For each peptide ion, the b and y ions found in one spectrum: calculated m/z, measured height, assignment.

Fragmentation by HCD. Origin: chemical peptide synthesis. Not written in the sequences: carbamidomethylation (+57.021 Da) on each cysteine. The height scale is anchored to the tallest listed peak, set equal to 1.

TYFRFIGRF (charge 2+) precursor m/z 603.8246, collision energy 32
<pre>
166.086 [0.28] "y1"
265.118 [0.67] "b2"
322.187 [0.06] "y2"
379.209 [0.33] "y3"
398.235 [0.17] "y6++"
412.187 [0.06] "b3"
471.769 [0.21] "y7++"
492.293 [0.40] "y4"
521.285 [1.00] "b8++"
553.301 [0.17] "y8++"
568.288 [0.29] "b4"
639.361 [0.86] "y5"
715.356 [0.14] "b5"
795.462 [0.03] "y6"
828.440 [0.31] "b6"
885.462 [0.22] "b7"
942.531 [0.04] "y7"
</pre>

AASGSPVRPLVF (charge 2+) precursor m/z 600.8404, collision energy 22
<pre>
143.081 [0.13] "b2"
166.086 [0.21] "y1"
230.114 [0.09] "b3"
265.155 [0.10] "y2"
287.135 [0.04] "b4"
374.167 [0.30] "b5"
412.225 [0.01] "b9++"
414.261 [0.10] "y7++"
457.777 [0.03] "y8++"
468.767 [0.09] "b10++"
475.292 [0.15] "y4"
486.287 [0.01] "y9++"
518.301 [0.42] "b11++"
529.803 [0.11] "y10++"
565.322 [0.03] "y11++"
570.288 [0.04] "b7"
631.393 [0.08] "y5"
726.389 [0.18] "b8"
730.461 [0.03] "y6"
827.514 [1.00] "y7"
914.546 [0.13] "y8"
936.526 [0.19] "b10"
971.567 [0.15] "y9"
1035.595 [0.21] "b11"
1058.599 [0.24] "y10"
</pre>

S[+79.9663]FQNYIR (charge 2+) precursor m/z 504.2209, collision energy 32
<pre>
175.119 [0.23] "y1"
288.203 [0.13] "y2"
347.188 [0.02] "y5++"
420.722 [0.01] "y6++"
451.266 [0.19] "y3"
565.309 [1.00] "y4"
693.368 [0.55] "y5"
840.436 [0.14] "y6"
</pre>

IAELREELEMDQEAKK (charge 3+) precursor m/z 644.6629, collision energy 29
<pre>
147.113 [0.09] "y1"
185.128 [0.26] "b2"
275.208 [0.03] "y2"
302.177 [0.02] "y5++"
314.171 [0.06] "b3"
346.245 [0.03] "y3"
421.224 [0.06] "b7++"
425.210 [0.09] "y7++"
477.766 [0.02] "b8++"
542.288 [0.03] "b9++"
546.274 [0.03] "y9++"
603.346 [0.10] "y5"
718.373 [0.17] "y6"
753.367 [0.03] "y12++"
809.909 [0.13] "y13++"
841.441 [0.17] "b7"
849.413 [0.22] "y7"
874.430 [0.74] "y14++"
909.949 [1.00] "y15++"
954.525 [0.12] "b8"
978.456 [0.09] "y8"
1083.568 [0.15] "b9"
1329.635 [0.03] "b11"
</pre>

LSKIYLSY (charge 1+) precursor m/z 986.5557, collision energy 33
<pre>
201.123 [0.10] "b2"
269.113 [0.12] "y2"
329.218 [0.50] "b3"
382.197 [0.03] "y3"
442.302 [1.00] "b4"
605.366 [0.72] "b5"
718.450 [0.34] "b6"
786.440 [0.06] "y6"
805.482 [0.10] "b7"
</pre>

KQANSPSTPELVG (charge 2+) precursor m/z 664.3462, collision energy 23
<pre>
175.108 [0.25] "y2"
288.192 [0.06] "y3"
328.198 [0.03] "b3"
442.241 [0.04] "b4"
456.233 [0.02] "b9++"
514.287 [0.29] "y5"
520.754 [0.36] "b10++"
529.273 [0.21] "b5"
577.296 [1.00] "b11++"
615.335 [0.02] "y6"
626.326 [0.03] "b6"
626.830 [0.63] "b12++"
713.358 [0.05] "b7"
799.420 [0.07] "y8"
814.405 [0.43] "b8"
886.452 [0.02] "y9"
1040.501 [0.37] "b10"
1153.585 [0.45] "b11"
</pre>

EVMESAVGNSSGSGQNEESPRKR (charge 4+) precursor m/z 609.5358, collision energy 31
<pre>
175.119 [0.12] "y1"
229.118 [0.11] "b2"
303.214 [0.02] "y2"
322.204 [0.02] "y5++"
360.159 [0.03] "b3"
386.725 [0.02] "y6++"
451.246 [0.02] "y7++"
489.201 [0.02] "b4"
508.268 [0.09] "y8++"
572.297 [0.05] "y9++"
596.958 [0.02] "y17+++"
600.808 [0.35] "y10++"
643.400 [0.03] "y5"
644.324 [0.23] "y11++"
647.271 [0.08] "b6"
672.834 [1.00] "y12++"
716.350 [0.63] "y13++"
746.339 [0.04] "b7"
759.866 [0.31] "y14++"
816.888 [0.12] "y15++"
845.399 [0.36] "y16++"
894.933 [0.06] "y17++"
930.451 [0.05] "y18++"
973.967 [0.04] "y19++"
</pre>

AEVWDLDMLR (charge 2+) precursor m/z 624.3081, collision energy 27
<pre>
175.119 [0.04] "y1"
201.087 [0.78] "b2"
288.203 [0.03] "y2"
300.155 [0.25] "b3"
419.243 [0.08] "y3"
474.734 [0.07] "y7++"
486.235 [0.07] "b4"
524.268 [0.13] "y8++"
534.270 [0.16] "y4"
601.262 [0.03] "b5"
647.354 [0.24] "y5"
762.381 [0.73] "y6"
948.461 [1.00] "y7"
1047.529 [0.29] "y8"
</pre>

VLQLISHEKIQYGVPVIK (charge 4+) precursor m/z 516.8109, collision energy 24
<pre>
147.113 [0.02] "y1"
213.160 [0.16] "b2"
228.663 [0.01] "y4++"
341.218 [0.02] "b3"
456.318 [0.04] "y4"
499.952 [0.02] "y13+++"
537.647 [0.03] "y14+++"
575.342 [0.17] "y15+++"
618.028 [1.00] "y16+++"
637.379 [0.02] "y11++"
645.382 [0.02] "b11++"
655.723 [0.60] "y17+++"
705.909 [0.02] "y12++"
749.425 [0.04] "y13++"
755.425 [0.01] "b13++"
775.471 [0.02] "y7"
804.959 [0.02] "b14++"
805.967 [0.04] "y14++"
862.509 [0.03] "y15++"
903.020 [0.01] "b16++"
903.530 [0.01] "y8"
</pre>

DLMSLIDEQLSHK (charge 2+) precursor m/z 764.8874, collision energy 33
<pre>
147.113 [0.07] "y1"
229.118 [0.86] "b2"
284.172 [0.18] "y2"
360.159 [0.26] "b3"
371.204 [0.32] "y3"
447.191 [0.28] "b4"
484.288 [0.16] "y4"
485.254 [0.06] "y8++"
541.796 [0.07] "y9++"
560.275 [0.12] "b5"
585.312 [0.15] "y10++"
612.346 [0.12] "y5"
650.832 [0.19] "y11++"
673.359 [0.03] "b6"
707.374 [0.03] "y12++"
741.389 [0.27] "y6"
856.416 [0.90] "y7"
969.500 [1.00] "y8"
1082.584 [0.38] "y9"
1169.616 [0.68] "y10"
1300.657 [0.17] "y11"
</pre>

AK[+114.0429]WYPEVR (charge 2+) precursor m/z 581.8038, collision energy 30
<pre>
175.119 [0.05] "y1"
274.187 [0.12] "y2"
314.182 [0.15] "b2"
403.230 [0.02] "y3"
500.283 [0.44] "y4"
546.285 [0.10] "y7++"
663.346 [0.38] "y5"
849.425 [1.00] "y6"
</pre>

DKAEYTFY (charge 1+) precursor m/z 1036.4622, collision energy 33
<pre>
182.081 [0.06] "y1"
244.129 [0.54] "b2"
315.166 [0.57] "b3"
329.150 [0.46] "y2"
430.197 [0.06] "y3"
444.209 [1.00] "b4"
607.272 [0.66] "b5"
708.320 [0.44] "b6"
793.340 [0.04] "y6"
855.388 [0.34] "b7"
921.435 [0.07] "y7"
</pre>